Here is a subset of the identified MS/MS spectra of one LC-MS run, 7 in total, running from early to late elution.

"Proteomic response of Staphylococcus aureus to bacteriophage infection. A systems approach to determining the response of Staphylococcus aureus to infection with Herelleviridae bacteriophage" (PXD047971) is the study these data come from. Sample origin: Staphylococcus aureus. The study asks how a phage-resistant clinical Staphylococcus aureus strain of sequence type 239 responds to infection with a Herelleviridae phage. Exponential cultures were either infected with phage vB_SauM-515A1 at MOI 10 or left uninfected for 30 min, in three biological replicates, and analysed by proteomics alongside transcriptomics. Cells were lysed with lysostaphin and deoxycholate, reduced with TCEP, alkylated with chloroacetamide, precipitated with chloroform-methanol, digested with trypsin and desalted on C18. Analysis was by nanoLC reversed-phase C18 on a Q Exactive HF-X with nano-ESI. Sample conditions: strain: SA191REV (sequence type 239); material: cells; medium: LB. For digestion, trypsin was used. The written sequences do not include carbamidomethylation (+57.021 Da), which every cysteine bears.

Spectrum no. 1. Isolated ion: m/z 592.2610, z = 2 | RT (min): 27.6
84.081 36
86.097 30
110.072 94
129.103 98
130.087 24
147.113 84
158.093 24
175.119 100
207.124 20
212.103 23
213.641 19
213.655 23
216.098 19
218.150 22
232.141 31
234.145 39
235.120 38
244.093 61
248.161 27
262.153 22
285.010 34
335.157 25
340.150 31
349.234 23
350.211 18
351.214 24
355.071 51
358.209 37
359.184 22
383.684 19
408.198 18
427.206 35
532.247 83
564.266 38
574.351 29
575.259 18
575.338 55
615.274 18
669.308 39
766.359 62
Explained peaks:
86.097,imm. L/I
110.072,imm. H
158.093,y1-NH3
175.119,y1
427.206,y3
564.266,y4
Best candidate: ETM(+15.99)EIHHDR (probable, 90%)
Mass error: -1.1 ppm; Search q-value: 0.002; From protein: Superoxide dismutase [Mn/Fe] 1 (sodA, P0A0J1)

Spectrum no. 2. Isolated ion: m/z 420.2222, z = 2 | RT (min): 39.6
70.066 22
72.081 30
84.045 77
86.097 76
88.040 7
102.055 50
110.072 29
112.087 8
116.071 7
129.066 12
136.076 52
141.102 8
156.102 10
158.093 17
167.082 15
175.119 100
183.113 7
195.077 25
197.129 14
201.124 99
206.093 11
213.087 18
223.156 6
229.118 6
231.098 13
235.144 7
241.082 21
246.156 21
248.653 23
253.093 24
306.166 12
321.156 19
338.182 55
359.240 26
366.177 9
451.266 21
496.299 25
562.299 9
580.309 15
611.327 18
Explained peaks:
86.097,imm. L/I
88.040,a1
110.072,imm. H
112.087,imm. R-NH3
158.093,y1-NH3
175.119,y1
201.124,a2
229.118,b2
246.156,y2
248.653,y4^2
253.093,internal DH
306.166,y5^2
359.240,y3
366.177,internal IDH
496.299,y4
611.327,y5
Best candidate: DIDHIAR (secure, 99%)
Mass error: +0.2 ppm; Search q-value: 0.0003; From protein: Uncharacterized peptidase SAV1708 (SAV1708, Q99TF5)

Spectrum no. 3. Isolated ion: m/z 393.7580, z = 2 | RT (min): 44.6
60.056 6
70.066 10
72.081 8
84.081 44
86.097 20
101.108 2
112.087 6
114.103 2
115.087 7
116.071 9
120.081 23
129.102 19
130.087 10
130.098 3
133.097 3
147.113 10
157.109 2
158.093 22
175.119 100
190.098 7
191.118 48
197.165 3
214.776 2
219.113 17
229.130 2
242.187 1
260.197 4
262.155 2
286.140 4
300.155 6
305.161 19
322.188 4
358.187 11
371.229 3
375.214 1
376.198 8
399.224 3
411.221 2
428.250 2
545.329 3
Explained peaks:
72.081,imm. V
84.081,imm. K-NH3
86.097,imm. L/I
101.108,a1
129.102,y1-H2O
130.087,y1-NH3
147.113,y1
242.187,b2
260.197,y2
411.221,b4-NH3
428.250,b4
545.329,y5
Best candidate: KLADVIK (probable, 90%)
Mass error: +0.5 ppm; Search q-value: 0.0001

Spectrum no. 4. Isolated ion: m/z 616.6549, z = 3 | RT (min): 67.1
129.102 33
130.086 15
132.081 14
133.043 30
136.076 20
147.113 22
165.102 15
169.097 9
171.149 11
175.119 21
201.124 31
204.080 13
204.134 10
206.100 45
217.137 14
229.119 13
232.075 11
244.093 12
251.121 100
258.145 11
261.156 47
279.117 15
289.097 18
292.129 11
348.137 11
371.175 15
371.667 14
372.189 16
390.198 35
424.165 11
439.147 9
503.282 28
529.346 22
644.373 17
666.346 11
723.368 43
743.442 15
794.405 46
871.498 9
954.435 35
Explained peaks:
175.119,y1
371.175,b6-H2O^2
371.667,b6-NH3^2
529.346,y4
644.373,y5
743.442,y6
871.498,y7
Best candidate: QIHQHDFAQVDQLIR (probable, 90%)
Mass error: -0.5 ppm; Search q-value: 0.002

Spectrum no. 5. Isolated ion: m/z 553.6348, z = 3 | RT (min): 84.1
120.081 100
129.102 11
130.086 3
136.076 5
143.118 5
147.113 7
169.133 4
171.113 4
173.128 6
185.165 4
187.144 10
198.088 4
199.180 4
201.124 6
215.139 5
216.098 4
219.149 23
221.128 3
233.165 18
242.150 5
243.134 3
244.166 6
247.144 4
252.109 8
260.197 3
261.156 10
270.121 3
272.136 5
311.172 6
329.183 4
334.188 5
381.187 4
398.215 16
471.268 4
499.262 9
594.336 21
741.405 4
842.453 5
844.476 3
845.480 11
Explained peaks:
120.081,imm. F
129.102,y1-H2O
130.086,y1-NH3
147.113,y1
173.128,internal SL-CO
198.088,internal QS-H2O
201.124,internal SL
215.139,internal LE-CO
216.098,internal QS
219.149,a2
243.134,internal LE
247.144,b2
252.109,internal HN
261.156,y2
311.172,internal QSL-H2O
329.183,internal QSL
334.188,internal PVH
381.187,y3-NH3
398.215,y3
594.336,y5
741.405,y6
842.453,y7
Best candidate: FVQSLLETFPVHNK (secure, 99%)
Mass error: -0.1 ppm; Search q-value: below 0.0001

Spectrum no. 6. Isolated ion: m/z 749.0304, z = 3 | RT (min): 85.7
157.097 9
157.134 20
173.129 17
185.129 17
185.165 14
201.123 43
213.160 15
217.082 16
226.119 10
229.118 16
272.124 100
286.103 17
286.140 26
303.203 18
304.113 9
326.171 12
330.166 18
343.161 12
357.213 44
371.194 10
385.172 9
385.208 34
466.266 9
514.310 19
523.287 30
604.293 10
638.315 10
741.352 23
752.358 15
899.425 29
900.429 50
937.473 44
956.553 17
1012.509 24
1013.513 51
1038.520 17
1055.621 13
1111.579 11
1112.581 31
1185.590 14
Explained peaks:
157.134,a2
185.129,b2
286.103,internal SES-H2O
304.113,internal SES
343.161,internal VEN
357.213,y3-NH3
604.293,y5
741.352,y6
937.473,y8
1038.520,y9
1185.590,y10
Best candidate: LASESVVENMFTPVHDDNLK (probable, 90%)
Mass error: -1.7 ppm; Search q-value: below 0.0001; From protein: Conserved virulence factor B (cvfB, Q99U93)

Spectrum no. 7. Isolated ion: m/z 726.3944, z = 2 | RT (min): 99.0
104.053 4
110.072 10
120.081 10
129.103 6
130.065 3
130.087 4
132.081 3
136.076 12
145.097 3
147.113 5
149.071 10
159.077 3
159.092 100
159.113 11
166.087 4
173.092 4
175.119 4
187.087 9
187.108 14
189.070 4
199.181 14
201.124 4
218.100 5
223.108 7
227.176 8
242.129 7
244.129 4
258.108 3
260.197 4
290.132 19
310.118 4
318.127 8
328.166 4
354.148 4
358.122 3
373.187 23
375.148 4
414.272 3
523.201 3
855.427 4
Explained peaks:
104.053,imm. M
129.103,y1-H2O
130.087,y1-NH3
136.076,imm. Y
147.113,y1
199.181,a2
227.176,b2
260.197,y2
855.427,y7
Best candidate: LLEQIATYMELK (probable, 90%)
Mass error: +0.1 ppm; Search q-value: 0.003